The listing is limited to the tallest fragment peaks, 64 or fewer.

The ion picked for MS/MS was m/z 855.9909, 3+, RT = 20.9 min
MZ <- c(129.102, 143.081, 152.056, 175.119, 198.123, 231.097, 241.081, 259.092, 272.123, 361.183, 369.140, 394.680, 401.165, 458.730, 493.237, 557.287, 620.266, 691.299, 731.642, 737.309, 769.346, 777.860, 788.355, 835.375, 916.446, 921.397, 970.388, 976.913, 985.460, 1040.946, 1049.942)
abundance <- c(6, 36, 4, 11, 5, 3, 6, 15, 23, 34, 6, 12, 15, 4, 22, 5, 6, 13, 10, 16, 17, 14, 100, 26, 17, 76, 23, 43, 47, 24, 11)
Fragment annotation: {"175.119": "y1 +R", "361.183": "y3 +GE", "620.266": "y6 +GSD", "691.299": "y7 +A", "788.355": "y8 +P", "394.680": "y8^2+", "916.446": "y9 +K", "458.730": "y9^2+", "143.081": "b2 +AA", "272.123": "b3 +E", "401.165": "b4 +E", "985.460": "y10-H3PO4", "493.237": "y10-H3PO4^2+", "557.287": "y11-H3PO4^2+", "970.388": "y18-H3PO4^2+", "231.097": "int. EE-CO", "241.081": "int. EE-H2O", "259.092": "int. EE"}
Peptide: AAEEQGDDQDS[Phospho]EKS[Phospho]KPAGSDGER
Confidence: 0.99
Formula: C93H150N30O51P2 | Matched intensity: 60% | Bonds covered: 9 of 22 | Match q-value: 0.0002 | Source protein: Heterogeneous nuclear ribonucleoprotein U-like protein 2 (HNRNPUL2, Q1KMD3) | Organism: Homo sapiens

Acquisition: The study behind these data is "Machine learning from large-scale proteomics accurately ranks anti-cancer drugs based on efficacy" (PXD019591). Derived from Homo sapiens. The sample: material: cancer cell line. Protease used: trypsin. Instrument for these spectra: Q Exactive Plus.